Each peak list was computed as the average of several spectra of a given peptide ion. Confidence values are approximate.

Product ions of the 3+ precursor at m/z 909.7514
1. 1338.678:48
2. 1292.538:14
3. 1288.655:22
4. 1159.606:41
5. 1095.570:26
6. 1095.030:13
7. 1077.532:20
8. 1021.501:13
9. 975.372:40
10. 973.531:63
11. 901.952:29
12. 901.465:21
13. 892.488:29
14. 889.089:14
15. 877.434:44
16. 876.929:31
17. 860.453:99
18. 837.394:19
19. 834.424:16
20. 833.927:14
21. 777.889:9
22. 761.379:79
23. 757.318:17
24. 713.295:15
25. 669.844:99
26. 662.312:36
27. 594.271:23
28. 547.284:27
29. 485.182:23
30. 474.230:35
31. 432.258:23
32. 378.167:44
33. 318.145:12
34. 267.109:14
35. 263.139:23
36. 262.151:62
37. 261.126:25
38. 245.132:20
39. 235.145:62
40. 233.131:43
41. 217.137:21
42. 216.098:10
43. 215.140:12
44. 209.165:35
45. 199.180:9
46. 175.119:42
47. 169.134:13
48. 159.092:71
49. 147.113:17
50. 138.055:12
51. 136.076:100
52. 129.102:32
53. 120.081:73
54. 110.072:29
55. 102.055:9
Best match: AM[+15.9949]HELDFDPYGFEWLVVDDKER
Certainty: 0.99
Calculated mass: 2726.2323 Da
Explained intensity: 52%
Peak labels:
1. 1338.678:48 [?]
2. 1292.538:14 [b11]
3. 1288.655:22 [y10]
4. 1159.606:41 [y9]
5. 1095.570:26 [?]
6. 1095.030:13 [?]
7. 1077.532:20 [?]
8. 1021.501:13 [?]
9. 975.372:40 [?]
10. 973.531:63 [y8]
11. 901.952:29 [?]
12. 901.465:21 [?]
13. 892.488:29 [?]
14. 889.089:14 [?]
15. 877.434:44 [y14 2+ isotope]
16. 876.929:31 [y14 2+]
17. 860.453:99 [y7]
18. 837.394:19 [?]
19. 834.424:16 [?]
20. 833.927:14 [?]
21. 777.889:9 [?]
22. 761.379:79 [y6]
23. 757.318:17 [?]
24. 713.295:15 [b6]
25. 669.844:99 [?]
26. 662.312:36 [y5]
27. 594.271:23 [?]
28. 547.284:27 [y4]
29. 485.182:23 [b4]
30. 474.230:35 [?]
31. 432.258:23 [y3]
32. 378.167:44 [?]
33. 318.145:12 [int. PYG]
34. 267.109:14 [int. HE]
35. 263.139:23 [?]
36. 262.151:62 [?]
37. 261.126:25 [int. PY]
38. 245.132:20 [?]
39. 235.145:62 [?]
40. 233.131:43 [int. PY-CO]
41. 217.137:21 [?]
42. 216.098:10 [?]
43. 215.140:12 [?]
44. 209.165:35 [?]
45. 199.180:9 [?]
46. 175.119:42 [y1]
47. 169.134:13 [?]
48. 159.092:71 [immonium W]
49. 147.113:17 [?]
50. 138.055:12 [?]
51. 136.076:100 [immonium Y]
52. 129.102:32 [?]
53. 120.081:73 [immonium F]
54. 110.072:29 [immonium H]
55. 102.055:9 [immonium E]

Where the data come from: The sample was taken from Escherichia coli. Frag. method: HCD.